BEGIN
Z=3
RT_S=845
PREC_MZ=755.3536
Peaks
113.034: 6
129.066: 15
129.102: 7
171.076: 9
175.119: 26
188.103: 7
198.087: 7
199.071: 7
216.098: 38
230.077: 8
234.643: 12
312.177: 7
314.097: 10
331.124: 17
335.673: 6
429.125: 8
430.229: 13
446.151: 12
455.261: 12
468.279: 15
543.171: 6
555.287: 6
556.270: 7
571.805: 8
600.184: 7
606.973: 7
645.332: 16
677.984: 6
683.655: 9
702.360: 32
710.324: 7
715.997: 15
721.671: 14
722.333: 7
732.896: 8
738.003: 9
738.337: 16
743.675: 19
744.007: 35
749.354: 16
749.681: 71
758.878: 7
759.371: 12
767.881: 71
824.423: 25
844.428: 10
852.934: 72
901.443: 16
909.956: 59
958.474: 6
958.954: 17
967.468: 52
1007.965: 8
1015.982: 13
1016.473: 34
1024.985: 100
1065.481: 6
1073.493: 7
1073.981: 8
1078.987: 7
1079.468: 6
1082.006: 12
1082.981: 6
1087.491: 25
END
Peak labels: 175.119 is y1 | 188.103 is a2 | 198.087 is b2-H2O | 199.071 is b2-NH3 | 216.098 is b2 | 230.077 is int. ND | 234.643 is y3²⁺ | 312.177 is y2 | 314.097 is b3-NH3 | 331.124 is b3 | 335.673 is y5²⁺ | 429.125 is b4-NH3 | 446.151 is b4 | 468.279 is y3 | 543.171 is b5-NH3 | 571.805 is y9²⁺ | 600.184 is b6-NH3 | 683.655 is y17³⁺ | 702.360 is y11²⁺ | 721.671 is y18³⁺ | 749.354 is prec-H2O³⁺ | 749.681 is prec-NH3³⁺ | 758.878 is y12-H2O²⁺ | 759.371 is y12-NH3²⁺ | 767.881 is y12²⁺ | 824.423 is y13²⁺ | 852.934 is y14²⁺ | 901.443 is y15-NH3²⁺ | 909.956 is y15²⁺ | 958.954 is y16-NH3²⁺ | 967.468 is y16²⁺ | 1015.982 is y17-H2O²⁺ | 1016.473 is y17-NH3²⁺ | 1024.985 is y17²⁺ | 1073.493 is y18-NH3²⁺ | 1082.006 is y18²⁺
Match: TNDDNGLMNFSKKESDRHR
Estimated confidence: high
Mass error: -0.5 ppm
Matched intensity: 74%
Cleavages seen: 13 of 18
Source protein: Cytochrome-c peroxidase (Amuc_1091, B2UR32)
Position in protein: 368-386
Species: Akkermansia muciniphila

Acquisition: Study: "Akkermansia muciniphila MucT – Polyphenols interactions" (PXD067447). Sample source (organism): Akkermansia muciniphila ATCC BAA-835. Recorded for this sample: strain: MucT (ATCC BAA-835); material: cells; medium: basal medium; treatment: vehicle control; time: 21 h. Peptides were produced with trypsin as the protease. Instrument: Orbitrap Exploris 480 (fragmentation by HCD).